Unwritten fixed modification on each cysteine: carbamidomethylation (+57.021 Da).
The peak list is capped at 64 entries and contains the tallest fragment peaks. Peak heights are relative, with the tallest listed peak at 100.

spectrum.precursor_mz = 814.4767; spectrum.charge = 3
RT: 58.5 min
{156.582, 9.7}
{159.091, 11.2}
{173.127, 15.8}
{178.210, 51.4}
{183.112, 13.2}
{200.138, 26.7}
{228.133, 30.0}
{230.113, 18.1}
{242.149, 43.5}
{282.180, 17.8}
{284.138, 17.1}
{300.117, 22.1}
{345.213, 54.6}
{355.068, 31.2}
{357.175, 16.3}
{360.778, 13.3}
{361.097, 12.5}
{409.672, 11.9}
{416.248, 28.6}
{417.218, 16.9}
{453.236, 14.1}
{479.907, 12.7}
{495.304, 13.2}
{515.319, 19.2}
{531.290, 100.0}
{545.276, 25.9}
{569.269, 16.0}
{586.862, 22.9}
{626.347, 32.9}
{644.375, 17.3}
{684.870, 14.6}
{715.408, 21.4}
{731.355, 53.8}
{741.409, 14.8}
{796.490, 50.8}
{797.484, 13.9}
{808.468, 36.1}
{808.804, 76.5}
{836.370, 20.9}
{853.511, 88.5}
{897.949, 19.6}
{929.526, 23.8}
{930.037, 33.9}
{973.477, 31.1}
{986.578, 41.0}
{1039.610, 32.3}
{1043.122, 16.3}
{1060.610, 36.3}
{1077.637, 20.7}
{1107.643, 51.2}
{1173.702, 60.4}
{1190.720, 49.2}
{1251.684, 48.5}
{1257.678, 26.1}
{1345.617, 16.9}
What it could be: {"QVELIGRLPALPDSVGPALVAPTK": "99%"}
Formula: C111H189N29O32; Theoretical neutral mass: 2440.4053 Da; Error: +1.2 ppm; Matched intensity: 57%; Cleavages seen: 12 of 23; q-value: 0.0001; Protein: Export or membrane protein (MSMEI_2971, I7FD68); Residues: 38-61; Protein's organism: Mycolicibacterium smegmatis; Observed mass: 2440.408 Da; Stretches of unproven order: Q1-V2, G6-A10, P12-D13, S14-V15, P17-L19, P22-K24
Annotation: [(345.213, "y3"), (416.248, "y4"), (515.319, "y5"), (796.490, "y8"), (853.511, "y9"), (1039.610, "y11"), (1251.684, "y13"), (626.347, "y13^2"), (930.037, "y19^2"), (986.578, "y20^2"), (1043.122, "y21^2"), (1107.643, "y22^2"), (228.133, "b2"), (357.175, "b3"), (1077.637, "b10"), (1190.720, "b11"), (453.236, "b4-NH3"), (1060.610, "b10-NH3"), (1173.702, "b11-NH3"), (586.862, "b11-H2O^2"), (200.138, "a2"), (808.468, "parent-H2O^3"), (808.804, "parent-NH3^3"), (282.180, "internal LPA"), (300.117, "internal PDS")]
Likely also present: GALQTDINVALPWTK, charge 2, m/z 813.95; its peaks: b3 242.149, y4 531.290, y5 644.375, y6 715.408, y11 1257.678

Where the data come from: Biological source: Mycolicibacterium smegmatis. The sample: material: cells; genotype: ApeB-FLAG; treatment: anhydrotetracycline induction; dose: 10 ng/mL anhydrotetracycline; time: stationary phase (24 h); medium: Middlebrook 7H9 with 0.2% glycerol and 0.05% Tween 80; extract: anti-FLAG immunoprecipitation eluate. Peptides were produced with trypsin as the protease. How were the spectra acquired? On Orbitrap Fusion Lumos, using HCD.